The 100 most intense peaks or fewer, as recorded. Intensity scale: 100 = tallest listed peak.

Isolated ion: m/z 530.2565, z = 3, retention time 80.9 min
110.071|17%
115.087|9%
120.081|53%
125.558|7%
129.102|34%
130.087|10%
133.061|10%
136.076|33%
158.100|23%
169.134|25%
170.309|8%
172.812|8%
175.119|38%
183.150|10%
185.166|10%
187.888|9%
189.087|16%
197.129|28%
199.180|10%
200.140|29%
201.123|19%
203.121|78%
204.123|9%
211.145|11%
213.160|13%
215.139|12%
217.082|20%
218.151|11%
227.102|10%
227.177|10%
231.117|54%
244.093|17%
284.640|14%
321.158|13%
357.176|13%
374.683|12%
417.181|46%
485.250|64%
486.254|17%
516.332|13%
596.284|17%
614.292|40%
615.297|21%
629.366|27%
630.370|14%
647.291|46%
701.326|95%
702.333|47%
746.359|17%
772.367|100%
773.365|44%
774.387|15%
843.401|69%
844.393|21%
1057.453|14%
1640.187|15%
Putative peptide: MVIGMDVAASEFYR
Estimated confidence: secure, 99%
Modified residues: none | Formula: C70H109N17O21S2 | Calculated monoisotopic mass: 1587.7425 Da | Error: +3.2 ppm | Cleavages seen: 8 of 13 | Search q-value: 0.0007 | From protein: Gamma-enolase (Eno2, P17183) | Protein's organism: Mus musculus | Neutral mass: 1587.748 Da
Marked peaks: 120.081: immonium F | 136.076: immonium Y | 175.119: y1 | 185.166: internal-VI-CO | 189.087: internal-SE-CO | 203.121: a2 | 204.123: a2 M+1 | 213.160: internal-VI | 217.082: internal-SE | 231.117: b2 | 321.158: y2-NH3 | 357.176: internal-DVAA | 417.181: internal-IGMD | 485.250: y3 | 486.254: y3 M+1 | 596.284: y4-H2O | 614.292: y4 | 615.297: y4 M+1 | 647.291: b6 | 701.326: y5 | 702.333: y5 M+1 | 746.359: b7 | 772.367: y6 | 773.365: y6 M+1 | 843.401: y7

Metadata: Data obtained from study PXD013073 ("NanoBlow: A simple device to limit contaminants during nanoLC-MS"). Source organism: Mus musculus. Whole mouse brain lysed in SDC, reduced/alkylated, trypsin digested, HLB-SPE cleanup; Easy-nLC 1000 with 7 cm C18-AQ column, 12 or 120 min gradients, Q Exactive positive mode, top-15 DDA HCD. Sample conditions: material: brain tryptic digest; dose: 100 ng peptide injected. Digested with trypsin. Fragment spectra were generated by HCD and measured on Q Exactive.